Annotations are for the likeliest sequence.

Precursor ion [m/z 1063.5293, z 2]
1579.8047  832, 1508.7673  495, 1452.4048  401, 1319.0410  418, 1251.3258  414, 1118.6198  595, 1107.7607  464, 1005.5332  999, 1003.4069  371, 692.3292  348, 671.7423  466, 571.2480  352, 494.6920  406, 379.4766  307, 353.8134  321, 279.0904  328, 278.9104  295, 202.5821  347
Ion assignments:
m/z 692.33: y7+
m/z 1005.53: y10+
m/z 1118.62: y11+
m/z 1508.77: y14+
m/z 1579.80: y15+
Ranking:
1) GNFDIANEFISILSSANGTR [high, 90%]
Error: +0.0 ppm | Backbone bonds with an ion: 5 of 19 | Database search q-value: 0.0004 | Protein: Nucleoporin NIC96 (NIC96, P34077) | Precursor neutral mass: 2125.044 Da | Termini: one end was not made by the enzyme

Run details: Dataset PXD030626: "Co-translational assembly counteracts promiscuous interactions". Species of origin: Saccharomyces cerevisiae. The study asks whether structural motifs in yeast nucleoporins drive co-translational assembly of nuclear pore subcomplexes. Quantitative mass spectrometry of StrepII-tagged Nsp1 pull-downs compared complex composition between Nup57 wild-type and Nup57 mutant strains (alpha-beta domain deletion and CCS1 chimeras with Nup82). Experimental condition: material: affinity pull-down eluate. Proteolytic enzyme: trypsin. MS used: Orbitrap Fusion Lumos. Charge deconvolution was applied to those fragments whose charge was readable.